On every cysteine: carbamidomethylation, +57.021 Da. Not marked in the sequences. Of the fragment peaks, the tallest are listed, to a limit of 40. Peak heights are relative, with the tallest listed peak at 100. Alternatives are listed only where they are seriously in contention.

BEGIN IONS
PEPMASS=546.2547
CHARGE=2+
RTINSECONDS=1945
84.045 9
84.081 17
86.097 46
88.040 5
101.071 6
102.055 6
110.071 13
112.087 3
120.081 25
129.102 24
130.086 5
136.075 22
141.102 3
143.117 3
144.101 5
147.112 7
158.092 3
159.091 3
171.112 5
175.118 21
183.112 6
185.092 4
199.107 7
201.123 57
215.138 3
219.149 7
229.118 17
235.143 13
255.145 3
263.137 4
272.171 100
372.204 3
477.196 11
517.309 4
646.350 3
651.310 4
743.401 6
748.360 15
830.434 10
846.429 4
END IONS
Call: DLDPTYDPR, confident
Mods: none | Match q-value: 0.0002 | Taxon: Phaeodactylum tricornutum | Measured neutral mass: 1090.495 Da
Assignments: 86.10 = immonium L/I; 88.04 = a1; 112.09 = immonium R-NH3; 136.08 = immonium Y; 158.09 = y1-NH3; 171.11 = internal PT-CO; 175.12 = y1; 199.11 = internal PT; 201.12 = a2; 229.12 = b2; 255.15 = y2-NH3; 272.17 = y2; 477.20 = internal DPTY; 651.31 = y5; 748.36 = y6

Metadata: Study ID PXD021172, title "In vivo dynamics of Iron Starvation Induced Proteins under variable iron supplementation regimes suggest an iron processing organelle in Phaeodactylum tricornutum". Biological source: Phaeodactylum tricornutum. Recorded for this sample: material: cells. The protease used was trypsin. MS/MS acquired on Q Exactive Plus.